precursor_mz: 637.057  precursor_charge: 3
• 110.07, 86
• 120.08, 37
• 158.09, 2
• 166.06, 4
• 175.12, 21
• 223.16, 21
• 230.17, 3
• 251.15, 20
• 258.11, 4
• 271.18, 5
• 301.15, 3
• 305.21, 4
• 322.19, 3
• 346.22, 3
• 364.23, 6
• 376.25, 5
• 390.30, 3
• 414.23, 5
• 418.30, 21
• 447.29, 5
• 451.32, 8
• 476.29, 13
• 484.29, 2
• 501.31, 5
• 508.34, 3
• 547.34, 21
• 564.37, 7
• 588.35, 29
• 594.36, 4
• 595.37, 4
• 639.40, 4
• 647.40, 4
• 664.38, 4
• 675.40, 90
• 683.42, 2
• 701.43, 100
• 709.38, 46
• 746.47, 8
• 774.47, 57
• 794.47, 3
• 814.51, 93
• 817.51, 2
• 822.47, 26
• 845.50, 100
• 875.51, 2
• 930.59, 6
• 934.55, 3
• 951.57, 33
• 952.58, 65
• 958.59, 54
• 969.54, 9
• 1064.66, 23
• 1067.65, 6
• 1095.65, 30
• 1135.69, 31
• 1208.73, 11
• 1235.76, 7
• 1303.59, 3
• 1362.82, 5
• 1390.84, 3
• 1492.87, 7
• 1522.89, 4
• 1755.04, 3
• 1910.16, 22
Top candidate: [+304.2071]-IEQVAIHIISNVIR
Posterior probability: 0.99
Close rivals: none
PTMs: a TMTpro tag on the N-terminus
Backbone bonds with an ion: 12 of 13
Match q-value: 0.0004
From protein: A-kinase anchor protein 1, mitochondrial (AKAP1, A0A9F2QA03)
Observed mass: 1908.149 Da
Order not shown by the fragments: V12-I13
Fragment ions:
• 110.07, 86 = H immonium
• 120.08, 37 = ?
• 158.09, 2 = y1-NH3
• 166.06, 4 = ?
• 175.12, 21 = y1
• 223.16, 21 = internal-IH-CO
• 230.17, 3 = ?
• 251.15, 20 = internal-IH
• 258.11, 4 = internal-EQ
• 271.18, 5 = y2-NH3
• 301.15, 3 = internal-SNV
• 305.21, 4 = cleaved tag
• 322.19, 3 = internal-AIH
• 346.22, 3 = ?
• 364.23, 6 = internal-IHI
• 376.25, 5 = ?
• 390.30, 3 = a1
• 414.23, 5 = internal-ISNV
• 418.30, 21 = b1
• 447.29, 5 = ?
• 451.32, 8 = ?
• 476.29, 13 = y8++
• 484.29, 2 = y4-NH3
• 501.31, 5 = y4
• 508.34, 3 = ?
• 547.34, 21 = b2
• 564.37, 7 = ?
• 588.35, 29 = y5
• 594.36, 4 = ?
• 595.37, 4 = ?
• 639.40, 4 = ?
• 647.40, 4 = a3
• 664.38, 4 = ?
• 675.40, 90 = b3
• 683.42, 2 = y6-H2O
• 701.43, 100 = y6
• 709.38, 46 = ?
• 746.47, 8 = a4
• 774.47, 57 = b4
• 794.47, 3 = ?
• 814.51, 93 = y7
• 817.51, 2 = a5
• 822.47, 26 = ?
• 845.50, 100 = b5
• 875.51, 2 = ?
• 930.59, 6 = a6
• 934.55, 3 = y8-NH3
• 951.57, 33 = y8
• 952.58, 65 = ?
• 958.59, 54 = b6
• 969.54, 9 = ?
• 1064.66, 23 = y9
• 1067.65, 6 = a7
• 1095.65, 30 = b7
• 1135.69, 31 = y10
• 1208.73, 11 = b8
• 1235.76, 7 = ?
• 1303.59, 3 = ?
• 1362.82, 5 = y12
• 1390.84, 3 = b10-H2O
• 1492.87, 7 = ?
• 1522.89, 4 = b11
• 1755.04, 3 = ?
• 1910.16, 22 = ?

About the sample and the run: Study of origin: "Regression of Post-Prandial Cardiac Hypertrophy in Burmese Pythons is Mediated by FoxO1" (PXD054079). Derived from Python bivittatus. Digest: trypsin. Acquired on Q Exactive HF-X. Fragments with a clear isotope pattern were recalculated as singly charged ions.